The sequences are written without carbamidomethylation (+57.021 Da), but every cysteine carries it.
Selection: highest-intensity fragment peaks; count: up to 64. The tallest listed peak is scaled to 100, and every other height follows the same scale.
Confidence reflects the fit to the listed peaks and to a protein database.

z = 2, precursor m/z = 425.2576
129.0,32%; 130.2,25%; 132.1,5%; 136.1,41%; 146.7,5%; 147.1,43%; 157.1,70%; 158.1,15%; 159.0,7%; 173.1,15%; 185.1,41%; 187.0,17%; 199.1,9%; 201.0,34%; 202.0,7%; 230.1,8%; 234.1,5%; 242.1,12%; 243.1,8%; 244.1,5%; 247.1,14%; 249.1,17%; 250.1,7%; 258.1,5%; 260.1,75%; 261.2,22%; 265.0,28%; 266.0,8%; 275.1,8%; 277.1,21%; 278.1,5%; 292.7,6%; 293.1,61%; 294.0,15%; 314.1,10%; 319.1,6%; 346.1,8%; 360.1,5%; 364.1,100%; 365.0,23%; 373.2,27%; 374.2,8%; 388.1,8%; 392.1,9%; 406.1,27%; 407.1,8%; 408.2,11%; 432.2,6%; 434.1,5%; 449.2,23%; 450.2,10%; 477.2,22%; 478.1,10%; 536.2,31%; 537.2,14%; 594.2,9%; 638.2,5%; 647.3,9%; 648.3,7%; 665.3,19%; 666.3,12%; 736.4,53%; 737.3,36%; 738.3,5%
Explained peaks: 129.0: y1-H2O; 136.1: imm. Y; 147.1: y1; 157.1: a2; 185.1: b2; 242.1: y2-H2O; 260.1: y2; 314.1: b3; 373.2: y3; 374.2: y3 13C; 449.2: a4; 477.2: b4; 478.1: b4 13C; 536.2: y4; 537.2: y4 13C; 665.3: y5; 736.4: y6
Candidate: LAEYILK
Assignment confidence: confident
Molecular formula: C41H68N8O11; Mass error: -0.1 ppm; Explained intensity: 43%; Source protein: Alpha-1,4 glucan phosphorylase (Tery_3694, Q10YB9); Residues: 546-552; Organism: Trichodesmium erythraeum; Measured neutral mass: 848.501 Da; Order not shown by the fragments: none

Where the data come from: Source organism: Trichodesmium erythraeum IMS101. Sample details: strain: IMS101. The digest was prepared with trypsin. Instrument = Orbitrap Fusion. The fragment scans are low resolution (about ±0.5 m/z).